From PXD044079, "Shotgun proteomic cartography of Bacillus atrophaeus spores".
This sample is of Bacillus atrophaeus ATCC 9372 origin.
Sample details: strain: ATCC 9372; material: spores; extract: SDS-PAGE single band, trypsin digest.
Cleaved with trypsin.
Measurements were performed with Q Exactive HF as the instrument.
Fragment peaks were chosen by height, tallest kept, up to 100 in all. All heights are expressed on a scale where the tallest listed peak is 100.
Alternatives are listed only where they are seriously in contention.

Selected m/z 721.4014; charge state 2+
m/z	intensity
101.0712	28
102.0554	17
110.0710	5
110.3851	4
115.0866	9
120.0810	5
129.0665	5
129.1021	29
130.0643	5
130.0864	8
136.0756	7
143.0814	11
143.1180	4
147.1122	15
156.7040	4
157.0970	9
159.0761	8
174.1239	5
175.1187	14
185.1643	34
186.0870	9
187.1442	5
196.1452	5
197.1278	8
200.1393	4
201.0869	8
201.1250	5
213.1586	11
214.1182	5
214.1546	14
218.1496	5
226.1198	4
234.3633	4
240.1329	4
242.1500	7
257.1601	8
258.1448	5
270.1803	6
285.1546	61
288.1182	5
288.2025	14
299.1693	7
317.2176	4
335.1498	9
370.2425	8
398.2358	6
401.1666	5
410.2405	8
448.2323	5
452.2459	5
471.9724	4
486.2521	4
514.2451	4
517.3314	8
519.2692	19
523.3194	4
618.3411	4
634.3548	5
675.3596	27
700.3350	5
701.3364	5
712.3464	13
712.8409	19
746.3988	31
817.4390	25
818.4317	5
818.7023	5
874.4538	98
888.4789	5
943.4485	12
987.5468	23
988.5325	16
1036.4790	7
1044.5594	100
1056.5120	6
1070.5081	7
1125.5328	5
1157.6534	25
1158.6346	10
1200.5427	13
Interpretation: VGQIGLGAAGVAIC[+57.0215]R, 99%
Modifications: carbamidomethylation on C14 | Theoretical neutral mass: 1440.7871 Da | Matched intensity: 60% | Organism: Bacillus atrophaeus | Residues the ladder does not order: V1-G2
Ions assigned: 1044.56 -> y11, 874.45 -> y9, 285.15 -> b3, 746.40 -> y7, 129.10 -> a2, 101.07 -> immonium Q, 675.36 -> y6, 1157.65 -> y12, 817.44 -> y8, 987.55 -> y10, 519.27 -> y4, 175.12 -> y1, 214.15 -> int QI-CO, 143.08 -> int AA, 157.10 -> b2, 186.09 -> int GQ, 115.09 -> int AA-CO, 335.15 -> y2, 257.16 -> a3, 370.24 -> a4, 299.17 -> int GQI, 242.15 -> int QI, 398.24 -> b4, 448.23 -> y3, 129.07 -> int GA, 618.34 -> y5